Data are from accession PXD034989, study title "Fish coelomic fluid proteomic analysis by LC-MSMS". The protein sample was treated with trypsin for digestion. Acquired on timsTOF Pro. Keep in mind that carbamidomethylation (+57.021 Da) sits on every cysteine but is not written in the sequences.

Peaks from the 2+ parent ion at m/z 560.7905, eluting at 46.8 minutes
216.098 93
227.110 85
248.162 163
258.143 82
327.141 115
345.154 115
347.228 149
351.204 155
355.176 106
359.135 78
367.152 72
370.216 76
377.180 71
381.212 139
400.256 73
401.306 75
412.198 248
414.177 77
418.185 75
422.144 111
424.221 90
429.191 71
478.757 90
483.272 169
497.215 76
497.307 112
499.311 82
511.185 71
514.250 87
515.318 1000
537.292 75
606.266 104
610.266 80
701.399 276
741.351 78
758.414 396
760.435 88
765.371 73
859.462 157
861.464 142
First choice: FNTGWPAVTK, probability 99%
Precursor error: -4.3 ppm; Backbone bonds with an ion: 6 of 9; Observed mass: 1119.566 Da
Marked peaks: 248.16 y2; 347.23 y3; 515.32 y5; 701.40 y6; 351.20 y6^2; 758.41 y7; 859.46 y8; 606.27 b5; 400.26 y4-H2O; 497.31 y5-H2O; 345.15 b3-H2O; 216.10 internal NT; 355.18 internal WPA; 412.20 internal GWPA